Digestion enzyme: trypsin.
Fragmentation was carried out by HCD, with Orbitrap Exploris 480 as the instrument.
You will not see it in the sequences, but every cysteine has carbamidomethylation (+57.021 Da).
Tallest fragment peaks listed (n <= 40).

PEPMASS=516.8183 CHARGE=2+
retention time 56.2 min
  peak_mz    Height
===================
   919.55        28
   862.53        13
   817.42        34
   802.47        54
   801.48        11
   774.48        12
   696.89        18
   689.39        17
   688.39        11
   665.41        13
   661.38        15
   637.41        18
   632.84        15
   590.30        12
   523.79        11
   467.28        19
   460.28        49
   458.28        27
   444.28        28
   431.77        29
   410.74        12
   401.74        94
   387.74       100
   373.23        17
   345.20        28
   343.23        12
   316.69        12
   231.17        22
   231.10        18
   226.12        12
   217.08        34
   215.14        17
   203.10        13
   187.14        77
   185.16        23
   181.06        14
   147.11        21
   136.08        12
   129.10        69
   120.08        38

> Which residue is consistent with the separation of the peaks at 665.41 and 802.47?
The difference is 137.06, which corresponds to histidine (H), residue mass 137.06.

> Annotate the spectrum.
y_2 = 231.17, b_7^2+ = 401.74, y_7^2+ = 431.77, b_8^2+ = 458.28, y_8^2+ = 460.28, y_5 = 637.41, b_6 = 665.41, a_7 = 774.48, b_7 = 802.47, y_7 = 862.53, y_8 = 919.55

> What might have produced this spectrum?
1. LGPQRIHLV, probability 0.99

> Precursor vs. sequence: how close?
Calc. m/z 516.8193, error -1.9 ppm.